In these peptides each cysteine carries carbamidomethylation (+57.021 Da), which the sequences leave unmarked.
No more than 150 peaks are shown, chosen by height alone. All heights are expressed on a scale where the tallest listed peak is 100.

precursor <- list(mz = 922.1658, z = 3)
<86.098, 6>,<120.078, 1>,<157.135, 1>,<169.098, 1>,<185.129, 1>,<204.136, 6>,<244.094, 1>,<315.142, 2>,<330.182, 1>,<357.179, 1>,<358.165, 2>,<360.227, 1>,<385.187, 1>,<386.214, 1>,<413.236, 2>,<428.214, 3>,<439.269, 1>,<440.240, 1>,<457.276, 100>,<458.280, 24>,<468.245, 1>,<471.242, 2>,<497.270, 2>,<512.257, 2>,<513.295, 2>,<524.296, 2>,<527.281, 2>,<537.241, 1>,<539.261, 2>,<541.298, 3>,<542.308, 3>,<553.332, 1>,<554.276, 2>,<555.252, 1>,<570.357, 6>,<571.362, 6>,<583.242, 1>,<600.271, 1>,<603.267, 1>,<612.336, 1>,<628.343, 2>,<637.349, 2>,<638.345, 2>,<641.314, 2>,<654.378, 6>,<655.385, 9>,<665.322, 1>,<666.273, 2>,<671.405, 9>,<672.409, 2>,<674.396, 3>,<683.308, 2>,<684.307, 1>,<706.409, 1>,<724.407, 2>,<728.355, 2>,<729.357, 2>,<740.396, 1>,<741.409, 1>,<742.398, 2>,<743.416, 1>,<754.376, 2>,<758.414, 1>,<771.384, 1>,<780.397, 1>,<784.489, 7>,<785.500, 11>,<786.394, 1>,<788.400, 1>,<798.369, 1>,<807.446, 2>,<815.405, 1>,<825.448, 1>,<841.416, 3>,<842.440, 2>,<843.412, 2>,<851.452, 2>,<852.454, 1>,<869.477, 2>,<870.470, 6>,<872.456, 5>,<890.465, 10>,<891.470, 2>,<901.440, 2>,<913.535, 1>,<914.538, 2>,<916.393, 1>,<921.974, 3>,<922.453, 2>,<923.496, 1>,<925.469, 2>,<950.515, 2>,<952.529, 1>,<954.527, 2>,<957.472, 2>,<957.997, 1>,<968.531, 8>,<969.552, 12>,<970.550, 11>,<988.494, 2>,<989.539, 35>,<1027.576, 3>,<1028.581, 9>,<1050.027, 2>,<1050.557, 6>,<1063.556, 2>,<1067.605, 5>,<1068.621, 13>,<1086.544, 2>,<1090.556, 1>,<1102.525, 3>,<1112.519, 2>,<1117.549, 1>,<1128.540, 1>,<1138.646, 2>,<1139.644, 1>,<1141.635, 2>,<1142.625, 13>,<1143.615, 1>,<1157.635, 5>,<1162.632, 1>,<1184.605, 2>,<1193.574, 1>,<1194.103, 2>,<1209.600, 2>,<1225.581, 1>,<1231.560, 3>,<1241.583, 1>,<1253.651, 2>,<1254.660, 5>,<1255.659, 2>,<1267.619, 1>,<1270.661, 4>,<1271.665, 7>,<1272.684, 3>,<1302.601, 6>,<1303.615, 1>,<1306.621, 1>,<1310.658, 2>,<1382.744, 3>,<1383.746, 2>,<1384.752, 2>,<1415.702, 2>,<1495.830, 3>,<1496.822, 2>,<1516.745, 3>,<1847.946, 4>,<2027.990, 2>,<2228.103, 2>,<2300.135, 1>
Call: ALLDQLSQVVADQLENGGEITLPGVGK
Probability correct: 0.99
Runners-up: none close
Mods: none | Matched intensity: 41% | Backbone bonds with an ion: 20 of 26 | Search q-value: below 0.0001 | Neutral mass: 2763.476 Da | Residues the ladder does not order: A1-L2, L3-D4, Q13-L14, G24-V25, G26-K27
Fragment annotation: y2 +GK = 204.14 | y4 +GV = 360.23 | y5 +P = 457.28 | y6 +L = 570.36 | y7 +T = 671.41 | y8 +I = 784.49 | y9 +E = 913.54 | y11 +GG = 1027.58 | y12 +N = 1141.64 | y13 +E = 1270.66 | b2 +AL = 185.13 | b4 +LD = 413.24 | b5 +Q = 541.30 | b6 +L = 654.38 | b7 +S = 741.41 | b8 +Q = 869.48 | b9 +V = 968.53 | b10 +V = 1067.61 | b11 +A = 1138.65 | b12 +D = 1253.65 | y5-NH3 = 440.24 | y6-NH3 = 553.33 | y10-H2O = 952.53 | y18-NH3^2 = 890.47 | b6-NH3 = 637.35 | b8-H2O = 851.45 | b9-H2O = 950.52 | a2 = 157.14 | int. ADQL = 428.21 | immonium L/I = 86.10 | y5 isotope = 458.28 | y7 isotope = 672.41 | b8-H2O isotope = 852.45 | b11 isotope = 1139.64

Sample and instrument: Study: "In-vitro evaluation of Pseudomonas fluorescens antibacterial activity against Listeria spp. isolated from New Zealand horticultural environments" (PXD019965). The sample was prepared from Pseudomonas fluorescens. Sample details: material: cells; medium: BHI broth; time: 24 h growth; extract: whole-cell lysate, tryptic digest. Proteolysis was carried out with trypsin. The instrument used was TripleTOF 6600.